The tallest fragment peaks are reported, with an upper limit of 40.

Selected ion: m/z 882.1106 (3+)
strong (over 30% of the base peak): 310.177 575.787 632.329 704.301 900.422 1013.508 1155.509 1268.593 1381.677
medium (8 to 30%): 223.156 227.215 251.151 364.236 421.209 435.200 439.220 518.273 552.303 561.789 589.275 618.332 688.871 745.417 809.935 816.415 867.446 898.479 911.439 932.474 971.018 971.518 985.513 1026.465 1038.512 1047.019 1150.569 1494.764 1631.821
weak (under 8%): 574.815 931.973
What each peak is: y2 +YK 310.177 | y3 +E 439.220 | y4 +L 552.303 | y7 +ETE 911.439 | y8 +D 1026.465 | y9 +E 1155.509 | y10 +L 1268.593 | y11 +L 1381.677 | y12 +L 1494.764 | y13 +H 1631.821 | y13++ 816.415 | y16++ +PVL 971.018 | b3 +DYR 435.200 | b5 +PG 589.275 | b6 +D 704.301 | b8 +PV 900.422 | b9 +L 1013.508 | b10 +H 1150.569 | b10++ 575.787 | b11++ +L 632.329 | b12++ +L 688.871 | b13++ +L 745.417 | b14++ +E 809.935 | b15++ +D 867.446 | b16++ +E 931.973 | b18++ +TE 1047.019 | y3-H2O 421.209 | a9 985.513 | int LH-CO 223.156 | int LH 251.151 | int LHL 364.236 | b16++ 13C 932.474 | y16++ 13C 971.518
ID: DYRPGDPVLHLLLEDETELEYK - 99%
Formula: C119H182N28O40
Theoretical neutral mass: 2643.3068 Da
Mass error: +1.2 ppm
Bond coverage: 15 of 21
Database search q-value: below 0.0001
Source protein: Unconventional myosin-Va isoform X2 (myo5ab, A0A8M3API9)
Location: 30-51
Taxon: Danio rerio
Neutral mass: 2643.310 Da
Stretches of unproven order: D1-R3, P4-G5, P7-V8, T17-E18, Y21-K22

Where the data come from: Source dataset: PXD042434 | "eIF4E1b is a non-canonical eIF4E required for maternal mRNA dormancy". The sample was taken from Danio rerio. The protease used was trypsin. Frag. method: HCD.